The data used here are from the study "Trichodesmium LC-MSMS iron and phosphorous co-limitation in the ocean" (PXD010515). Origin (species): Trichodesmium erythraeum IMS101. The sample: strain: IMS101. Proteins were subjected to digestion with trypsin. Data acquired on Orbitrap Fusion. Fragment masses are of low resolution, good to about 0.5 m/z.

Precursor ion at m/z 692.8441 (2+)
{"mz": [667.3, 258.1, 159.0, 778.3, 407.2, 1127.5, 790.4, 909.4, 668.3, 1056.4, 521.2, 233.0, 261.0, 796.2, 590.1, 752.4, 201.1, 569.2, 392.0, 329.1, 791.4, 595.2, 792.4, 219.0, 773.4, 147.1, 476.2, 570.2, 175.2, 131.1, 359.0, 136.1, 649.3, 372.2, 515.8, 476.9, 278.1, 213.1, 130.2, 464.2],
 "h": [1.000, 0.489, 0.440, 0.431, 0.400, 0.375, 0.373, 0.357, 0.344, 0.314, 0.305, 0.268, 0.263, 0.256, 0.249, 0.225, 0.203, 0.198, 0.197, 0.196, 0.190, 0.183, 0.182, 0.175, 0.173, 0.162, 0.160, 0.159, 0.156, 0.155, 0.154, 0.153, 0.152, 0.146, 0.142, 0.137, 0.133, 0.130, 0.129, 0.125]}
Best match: SAVAFLEPYMEK - 0.99
Chemical formula: C64H97N13O19S
Theoretical neutral mass: 1383.6744 Da
Precursor mass error: -0.6 ppm
Share of listed intensity explained: 51%
Species: Trichodesmium erythraeum
Peak annotations:
| m/z | ion |
|---|---|
| 131.1 | a_2 |
| 136.1 | Y immonium |
| 147.1 | y_1 |
| 159.0 | b_2 |
| 258.1 | b_3 |
| 329.1 | b_4 |
| 407.2 | y_3 |
| 476.2 | b_5 |
| 570.2 | y_4 |
| 649.3 | y_5-H2O or y_11(2+) |
| 667.3 | y_5 |
| 668.3 | y_5 M+1 |
| 796.2 | y_6 |
| 909.4 | y_7 |
| 1056.4 | y_8 |
| 1127.5 | y_9 |